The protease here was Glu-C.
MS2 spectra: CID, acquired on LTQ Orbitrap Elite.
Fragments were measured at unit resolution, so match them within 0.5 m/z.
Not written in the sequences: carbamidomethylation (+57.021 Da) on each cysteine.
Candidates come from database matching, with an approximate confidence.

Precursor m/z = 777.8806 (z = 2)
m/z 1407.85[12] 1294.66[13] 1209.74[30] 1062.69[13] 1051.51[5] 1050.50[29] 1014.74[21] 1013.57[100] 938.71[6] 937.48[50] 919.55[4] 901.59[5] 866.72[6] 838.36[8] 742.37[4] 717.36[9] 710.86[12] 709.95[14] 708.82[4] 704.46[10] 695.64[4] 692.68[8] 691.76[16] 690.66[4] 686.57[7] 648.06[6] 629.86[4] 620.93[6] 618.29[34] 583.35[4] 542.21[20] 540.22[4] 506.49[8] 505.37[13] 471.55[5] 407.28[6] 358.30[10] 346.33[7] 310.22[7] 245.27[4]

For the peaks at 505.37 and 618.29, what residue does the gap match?
Gap: 112.92 | Match: leucine or isoleucine (L/I) | Residue mass: 113.08

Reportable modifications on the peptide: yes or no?
Modified: yes (acetylation on the N-terminus).

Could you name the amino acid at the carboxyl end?
Glutamate, symbol E.

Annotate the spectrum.
346.33 is b3; 505.37 is y4; 542.21 is b5; 618.29 is y5; 717.36 is y6; 838.36 is b8; 919.55 is b9-H2O; 937.48 is b9; 1013.57 is y9; 1014.74 is y9 iso1; 1050.50 is b10; 1051.51 is b10 iso1; 1209.74 is y11; 1294.66 is b12; 1407.85 is b13

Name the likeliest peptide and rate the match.
(ac)-SSEPVPQAVIDELE (99%)

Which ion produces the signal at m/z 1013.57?
That peak, m/z 1013.57, is y9: the last 9 residues (PQAVIDELE), charge 1+.

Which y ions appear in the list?
y4, y5, y6, y9 and y11.

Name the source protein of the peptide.
Deoxyhypusine hydroxylase (lia1, Q9P6K9), residues 2 to 15.